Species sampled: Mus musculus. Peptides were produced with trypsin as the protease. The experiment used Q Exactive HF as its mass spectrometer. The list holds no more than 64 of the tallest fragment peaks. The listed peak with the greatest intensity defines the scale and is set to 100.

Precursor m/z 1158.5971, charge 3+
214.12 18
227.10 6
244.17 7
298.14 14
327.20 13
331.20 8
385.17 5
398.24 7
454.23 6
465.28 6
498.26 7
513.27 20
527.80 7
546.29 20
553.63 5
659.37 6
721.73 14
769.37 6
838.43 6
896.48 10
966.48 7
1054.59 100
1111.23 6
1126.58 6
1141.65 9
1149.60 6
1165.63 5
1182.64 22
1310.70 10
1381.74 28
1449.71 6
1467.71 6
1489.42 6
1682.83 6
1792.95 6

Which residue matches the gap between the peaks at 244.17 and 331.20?
gap=87.03; residue=serine (S); residue mass=87.03

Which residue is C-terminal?
Lysine [K].

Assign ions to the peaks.
  244.17 y2
  331.20 y3
  546.29 y5
  659.37 y6
  1054.59 y10
  527.80 y10 2+
  1182.64 y11
  1310.70 y12
  1381.74 y13
  896.48 y17 2+
  214.12 b2
  327.20 b3
  398.24 b4
  513.27 b5
  838.43 b8
  966.48 b9
  1682.83 b16
  1165.63 y11-NH3
  1449.71 b14-H2O
  227.10 internal PE
  298.14 internal PEA
  385.17 internal SPEA
  454.23 internal PDIQ

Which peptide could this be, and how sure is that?
VNIADPDIQSEVSVQSPEAIAQQPAQVLSQSPK (99%)

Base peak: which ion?
That's y10 at m/z 1054.59, in other words the last 10 residues (PAQVLSQSPK), charge 1+.

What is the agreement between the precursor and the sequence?
m/z (calc) = 1158.5968; error = +0.3 ppm.

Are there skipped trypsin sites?
Missed sites: 0.